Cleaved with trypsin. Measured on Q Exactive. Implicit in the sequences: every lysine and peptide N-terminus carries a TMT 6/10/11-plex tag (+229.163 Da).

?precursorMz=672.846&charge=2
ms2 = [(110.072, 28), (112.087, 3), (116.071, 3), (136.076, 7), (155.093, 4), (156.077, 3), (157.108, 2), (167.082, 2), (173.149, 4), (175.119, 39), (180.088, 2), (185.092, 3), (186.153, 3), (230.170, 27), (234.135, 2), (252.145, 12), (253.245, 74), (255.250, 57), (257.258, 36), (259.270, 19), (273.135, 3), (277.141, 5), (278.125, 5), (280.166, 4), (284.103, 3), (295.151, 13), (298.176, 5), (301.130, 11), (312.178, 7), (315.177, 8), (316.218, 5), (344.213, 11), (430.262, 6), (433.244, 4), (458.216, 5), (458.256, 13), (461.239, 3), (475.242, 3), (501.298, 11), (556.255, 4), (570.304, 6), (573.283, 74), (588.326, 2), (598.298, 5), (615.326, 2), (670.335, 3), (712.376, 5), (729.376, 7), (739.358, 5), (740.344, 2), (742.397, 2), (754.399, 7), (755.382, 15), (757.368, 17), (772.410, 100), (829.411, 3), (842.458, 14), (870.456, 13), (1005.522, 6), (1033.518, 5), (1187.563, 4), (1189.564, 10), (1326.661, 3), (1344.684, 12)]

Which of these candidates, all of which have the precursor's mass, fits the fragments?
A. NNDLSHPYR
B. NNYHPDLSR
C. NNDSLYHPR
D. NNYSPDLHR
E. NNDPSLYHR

Candidate E. Matched b and y ion counts: 5 for A, 3 for B, 5 for C, 5 for D and 12 for E.

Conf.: 0.99
Marked peaks: y1 +R (175.12), y2 +H (312.18), y3 +Y (475.24), y4 +L (588.33), y6 +PS (772.41), b1 +N (344.21), b2 +N (458.26), b3 +D (573.28), b4 +P (670.34), b5 +S (757.37), b6 +L (870.46), b7 +Y (1033.52), y1-H2O (157.11), y2-NH3 (295.15), y3-NH3 (458.22), y6-H2O (754.40), y6-NH3 (755.38), b3-NH3 (556.26), b5-H2O (739.36), b5-NH3 (740.34), a1 (316.22), a2 (430.26), a5 (729.38), a6 (842.46), a7 (1005.52), prec (1344.68), PS-H2O internal (167.08), PS internal (185.09), YH-CO internal (273.14), PSL-H2O internal (280.17), PSL internal (298.18), YH internal (301.13), PSLY internal (461.24), PSLYH internal (598.30), Imm-H (110.07), Imm-R-NH3 (112.09), Imm-Y (136.08), whole tag (230.17)